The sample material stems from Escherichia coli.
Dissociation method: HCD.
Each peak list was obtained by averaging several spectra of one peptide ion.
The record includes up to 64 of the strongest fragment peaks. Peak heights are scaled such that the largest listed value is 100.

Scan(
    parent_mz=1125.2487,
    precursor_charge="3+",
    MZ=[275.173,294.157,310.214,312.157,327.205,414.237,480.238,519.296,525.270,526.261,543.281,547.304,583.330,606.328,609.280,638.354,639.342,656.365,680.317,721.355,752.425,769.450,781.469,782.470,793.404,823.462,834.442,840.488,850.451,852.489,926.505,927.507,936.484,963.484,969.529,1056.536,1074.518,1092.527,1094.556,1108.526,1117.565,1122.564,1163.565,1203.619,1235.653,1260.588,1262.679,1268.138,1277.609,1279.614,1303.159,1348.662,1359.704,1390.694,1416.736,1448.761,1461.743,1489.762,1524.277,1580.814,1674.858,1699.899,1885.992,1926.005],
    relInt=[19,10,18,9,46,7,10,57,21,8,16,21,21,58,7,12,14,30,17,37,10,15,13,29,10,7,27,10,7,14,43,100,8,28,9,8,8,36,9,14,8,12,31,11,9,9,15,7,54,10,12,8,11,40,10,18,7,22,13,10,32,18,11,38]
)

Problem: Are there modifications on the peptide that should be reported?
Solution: No modifications to list.

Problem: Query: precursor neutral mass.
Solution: 3372.724 Da, from (m/z − 1.00728) × 3.

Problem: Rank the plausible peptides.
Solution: NVISELLAEGVHWPEPIVINAEEIDSPFAGK 99%

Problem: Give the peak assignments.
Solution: 275.173 y3 | 294.157 internal-GVH | 310.214 internal-PIV | 327.205 b3 | 414.237 b4 | 480.238 internal-GVHW | 519.296 y5 | 525.270 b5-H2O | 543.281 b5 | 606.328 y6 | 638.354 b6-H2O | 639.342 b6-NH3 | 656.365 b6 | 721.355 y7 | 752.425 b7-NH3 | 769.450 b7 | 823.462 b8-NH3 | 834.442 y8 | 840.488 b8 | 850.451 y16++ | 963.484 y9 | 969.529 b9 | 1056.536 y19++ | 1074.518 y10-H2O | 1092.527 y10 | 1163.565 y11 | 1260.588 y12-NH3 | 1262.679 b12 | 1277.609 y12 | 1303.159 y24++ | 1359.704 y25++ | 1390.694 y13 | 1448.761 b13 | 1489.762 y14 | 1524.277 y28++ | 1580.814 y29++ | 1674.858 b15 | 1699.899 y16 | 1926.005 y18

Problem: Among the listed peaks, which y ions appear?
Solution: y3, y5, y6, y7, y8, y9, y10, y11, y12, y13, y14, y16, y18, y19, y24, y25, y28 and y29.

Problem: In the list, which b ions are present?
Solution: b3, b4, b5, b6, b7, b8, b9, b12, b13 and b15.

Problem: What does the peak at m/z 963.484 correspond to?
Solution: The identity of the m/z 963.484 peak is y9: the last 9 residues (EIDSPFAGK), charge 1+.